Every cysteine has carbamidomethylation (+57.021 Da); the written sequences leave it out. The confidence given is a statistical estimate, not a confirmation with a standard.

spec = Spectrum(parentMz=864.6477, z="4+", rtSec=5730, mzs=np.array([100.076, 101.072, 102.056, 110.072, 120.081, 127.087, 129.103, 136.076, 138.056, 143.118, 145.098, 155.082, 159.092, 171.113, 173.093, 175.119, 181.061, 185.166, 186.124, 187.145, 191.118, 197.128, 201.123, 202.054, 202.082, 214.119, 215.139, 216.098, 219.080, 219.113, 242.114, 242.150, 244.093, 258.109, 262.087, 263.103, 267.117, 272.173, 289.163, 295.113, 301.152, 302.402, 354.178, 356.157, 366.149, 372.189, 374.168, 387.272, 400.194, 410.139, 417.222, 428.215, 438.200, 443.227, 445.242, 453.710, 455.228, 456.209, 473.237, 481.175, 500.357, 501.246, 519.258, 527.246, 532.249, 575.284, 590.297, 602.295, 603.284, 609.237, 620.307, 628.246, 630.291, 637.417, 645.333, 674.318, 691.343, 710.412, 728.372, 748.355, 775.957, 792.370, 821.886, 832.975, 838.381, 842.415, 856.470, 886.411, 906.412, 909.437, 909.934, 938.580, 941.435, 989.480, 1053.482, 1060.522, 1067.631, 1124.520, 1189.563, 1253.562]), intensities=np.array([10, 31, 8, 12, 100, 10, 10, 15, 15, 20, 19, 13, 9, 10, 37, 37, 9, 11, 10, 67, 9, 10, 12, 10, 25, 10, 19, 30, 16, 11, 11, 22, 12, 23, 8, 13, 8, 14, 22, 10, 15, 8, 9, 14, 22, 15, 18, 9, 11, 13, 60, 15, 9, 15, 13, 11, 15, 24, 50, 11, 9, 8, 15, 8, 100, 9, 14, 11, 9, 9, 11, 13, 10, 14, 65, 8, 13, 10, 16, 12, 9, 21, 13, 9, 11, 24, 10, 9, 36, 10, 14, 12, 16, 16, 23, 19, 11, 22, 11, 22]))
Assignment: ATSNVFAM(ox)FDQSQIQEFK(gg)EAFNM(ox)IDQNR, probability 99%
Modifications: oxidation on M8, a diglycine remnant of ubiquitin on K18 and oxidation on M23
Monoisotopic mass: 3454.5558 Da
Precursor error: +1.7 ppm
Cleavages seen: 19 of 27
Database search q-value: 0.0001
Neutral mass: 3454.562 Da
Order not shown by the fragments: A1-T2, S3-N4, F9-Q15
Marked peaks:
Q immonium 101.07
E immonium 102.06
F immonium 120.08
a2 145.10
b2-H2O 155.08
b2 173.09
y1 175.12
internal NV-CO 186.12
internal FA-CO 191.12
internal SN 202.08
internal NV 214.12
internal QS 216.10
internal AM(ox) 219.08
internal FA 219.11
b3-H2O 242.11
internal QI 242.15
internal DQ 244.09
internal QE 258.11
internal NM(ox) 262.09
internal FD 263.10
internal M(ox)F-CO 267.12
y2 289.16
internal M(ox)F 295.11
internal SNV 301.15
internal K(gg)E-H2O 354.18
b4-H2O 356.16
internal FAM(ox) 366.15
internal K(gg)E 372.19
b4 374.17
y3-NH3 400.19
internal M(ox)FD 410.14
y3 417.22
internal K(gg)EA 443.23
a5 445.24
y7 2+ 453.71
b5-H2O 455.23
b5-NH3 456.21
b5 473.24
internal AM(ox)FD 481.18
internal EFK(gg)-H2O 501.25
internal EFK(gg) 519.26
y8 2+ 527.25
y4 532.25
internal FK(gg)EA 590.30
b6-H2O 602.30
b6-NH3 603.28
b6 620.31
y5 645.33
b7-NH3 674.32
b7 691.34
y6-CH4SO 728.37
y11 2+ 748.36
y6 792.37
y12 2+ 821.89
b8 838.38
y7-CH4SO 842.42
y13 2+ 886.41
y7 906.41
y14-H2O 2+ 941.44
y8-CH4SO 989.48
y8 1053.48
y9-CH4SO 1060.52
y9 1124.52
y10-CH4SO 1189.56
y10 1253.56

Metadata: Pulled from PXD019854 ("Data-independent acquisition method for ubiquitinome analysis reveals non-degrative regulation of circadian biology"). Sample: Homo sapiens. The study develops a data-independent acquisition workflow for antibody-enriched diGly (ubiquitin remnant) peptides and applies it to TNF signaling and the circadian ubiquitinome in human cell lines. Experimental condition: strain: U2OS; material: cells; treatment: MG132 (proteasome inhibitor); dose: 10 µM; time: 4 h; medium: DMEM with 10% fetal bovine serum; extract: diGly (K-ε-GG) antibody enrichment; fraction: pool P2. Peptides were produced with trypsin as the protease. Which instrument and fragmentation? Q Exactive and HCD.